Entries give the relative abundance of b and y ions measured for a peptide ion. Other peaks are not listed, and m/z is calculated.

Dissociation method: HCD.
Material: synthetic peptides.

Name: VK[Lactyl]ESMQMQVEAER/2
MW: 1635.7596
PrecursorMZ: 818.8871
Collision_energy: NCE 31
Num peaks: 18
175.119 30 y1
300.192 100 b2
304.162 4 y2
375.199 18 y3
429.234 35 b3
504.241 28 y4
516.266 10 b4
603.310 23 y5
647.307 5 b5
731.368 25 y6
769.353 2 y12²⁺
862.409 41 y7
906.406 1 b7
990.467 33 y8
1121.508 18 y9
1208.540 56 y10
1262.576 1 b10
1337.582 85 y11

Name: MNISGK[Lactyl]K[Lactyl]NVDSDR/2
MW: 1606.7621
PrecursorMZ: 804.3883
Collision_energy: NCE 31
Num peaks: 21
175.119 27 y1
246.091 100 b2
290.146 10 y2
359.175 36 b3
377.178 18 y3
446.207 15 b4
453.220 1 y7²⁺
492.205 13 y4
503.228 1 b5
591.273 8 y5
625.305 1 y10²⁺
681.847 3 y11²⁺
705.316 21 y6
738.868 1 y12²⁺
905.432 23 y7
1017.503 1 b8
1105.548 6 y8
1162.570 33 y9
1231.599 6 b10
1249.602 66 y10
1362.686 3 y11

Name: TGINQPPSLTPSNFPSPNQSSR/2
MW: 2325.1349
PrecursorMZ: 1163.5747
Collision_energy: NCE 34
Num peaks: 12
175.119 18 y1
272.160 9 b3
386.203 11 b4
688.337 22 y6
872.422 50 y8
906.947 56 y17²⁺
1019.490 17 y9
1317.618 100 y12
1418.666 27 y13
1618.782 8 y15
1715.835 23 y16
1812.887 39 y17

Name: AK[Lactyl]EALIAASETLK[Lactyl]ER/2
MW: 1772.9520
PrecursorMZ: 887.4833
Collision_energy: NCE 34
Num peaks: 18
175.119 57 y1
272.160 59 b2
304.162 7 y2
401.203 46 b3
472.240 28 b4
504.278 11 y3
585.324 16 b5
617.362 7 y4
698.408 4 b6
718.409 14 y5
847.452 8 y6
934.484 30 y7
1005.521 45 y8
1076.558 100 y9
1189.642 55 y10
1302.726 26 y11
1373.763 16 y12
1502.806 20 y13

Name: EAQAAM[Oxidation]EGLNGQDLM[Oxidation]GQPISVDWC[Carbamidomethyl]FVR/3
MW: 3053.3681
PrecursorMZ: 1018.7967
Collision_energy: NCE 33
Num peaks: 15
175.119 100 y1
201.087 24 b2
274.187 36 y2
329.146 46 b3
400.183 32 b4
421.256 27 y3
471.220 32 b5
618.255 33 b6
747.298 21 b7
804.319 18 b8
917.403 18 b9
1031.446 18 b10
1331.553 9 b13
1406.688 9 y11
1463.710 7 y12

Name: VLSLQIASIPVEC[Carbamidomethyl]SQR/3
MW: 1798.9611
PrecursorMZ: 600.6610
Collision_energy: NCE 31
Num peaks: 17
175.119 59 y1
213.160 23 b2
300.192 6 b3
303.178 7 y2
390.210 100 y3
413.276 5 b4
438.206 54 y7²⁺
494.748 5 y8²⁺
541.334 12 b5
550.240 14 y4
654.419 7 b6
679.283 27 y5
778.351 6 y6
812.488 1 b8
875.404 74 y7
1075.520 5 y9
1259.641 5 y11